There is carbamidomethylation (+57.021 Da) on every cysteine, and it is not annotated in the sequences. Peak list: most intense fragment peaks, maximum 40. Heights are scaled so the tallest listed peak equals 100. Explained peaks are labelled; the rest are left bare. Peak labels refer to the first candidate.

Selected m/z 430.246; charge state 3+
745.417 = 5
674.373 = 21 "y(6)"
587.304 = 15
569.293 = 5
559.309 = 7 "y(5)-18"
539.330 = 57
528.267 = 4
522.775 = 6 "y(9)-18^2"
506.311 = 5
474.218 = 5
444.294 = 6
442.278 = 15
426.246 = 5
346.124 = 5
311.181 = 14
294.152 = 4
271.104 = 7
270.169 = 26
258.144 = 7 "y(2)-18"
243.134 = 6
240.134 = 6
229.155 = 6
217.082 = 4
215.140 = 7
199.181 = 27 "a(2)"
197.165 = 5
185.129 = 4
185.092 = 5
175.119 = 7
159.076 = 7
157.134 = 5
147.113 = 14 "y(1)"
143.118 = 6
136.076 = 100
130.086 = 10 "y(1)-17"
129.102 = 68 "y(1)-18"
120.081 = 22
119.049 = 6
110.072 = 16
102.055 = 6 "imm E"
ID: LIEMKPTSIEK
Assignment confidence: 60%
Not ruled out: other (40%)
Measured neutral mass: 1287.716 Da

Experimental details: Biological source: Saccharomyces cerevisiae. Recorded for this sample: material: affinity-purified protein complexes from cell lysate; medium: YPD rich medium; time: grown to OD600 1.0; extract: anti-FLAG or IgG bead affinity purification, on-bead trypsin digest. The protease here was trypsin. Measured on Q Exactive HF (HCD).